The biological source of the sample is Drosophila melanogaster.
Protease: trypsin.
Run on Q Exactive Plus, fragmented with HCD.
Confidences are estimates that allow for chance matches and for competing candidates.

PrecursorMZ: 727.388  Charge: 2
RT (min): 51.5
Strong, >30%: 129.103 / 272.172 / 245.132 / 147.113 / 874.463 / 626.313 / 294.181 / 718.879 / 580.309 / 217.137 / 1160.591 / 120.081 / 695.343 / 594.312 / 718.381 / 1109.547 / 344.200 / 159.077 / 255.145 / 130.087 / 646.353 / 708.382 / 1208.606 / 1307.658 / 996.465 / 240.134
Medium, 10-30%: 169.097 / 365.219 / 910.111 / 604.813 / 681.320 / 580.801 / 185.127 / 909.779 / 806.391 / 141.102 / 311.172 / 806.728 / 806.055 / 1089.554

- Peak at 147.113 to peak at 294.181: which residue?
  The observed gap, 147.068, agrees with the residue mass of phenylalanine (F), 147.068.

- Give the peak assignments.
  147.113 y1, 294.181 y2, 365.219 y3, 580.309 y5, 695.343 y6, 646.353 b6, 874.463 b8, 1089.554 b10, 1160.591 b11, 580.801 b11^2+, 1307.658 b12, 129.103 y1-H2O, 130.087 y1-NH3, 718.381 prec-H2O^2+, 718.879 prec-NH3^2+, 120.081 imm. F

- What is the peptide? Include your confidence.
  RTSTTVLDSQAFK, very high, 99%

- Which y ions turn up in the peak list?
  y1, y2, y3, y5 and y6.

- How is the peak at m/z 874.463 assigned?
  The peak at m/z 874.463 is assigned to b8, which represents the first 8 residues (RTSTTVLD), charge 1+.

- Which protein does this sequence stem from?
  Nuclear protein localization protein 4 homolog (Npl4, Q9VBP9), residues 113 to 125.

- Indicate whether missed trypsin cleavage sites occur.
  Uncut after R1; total 1.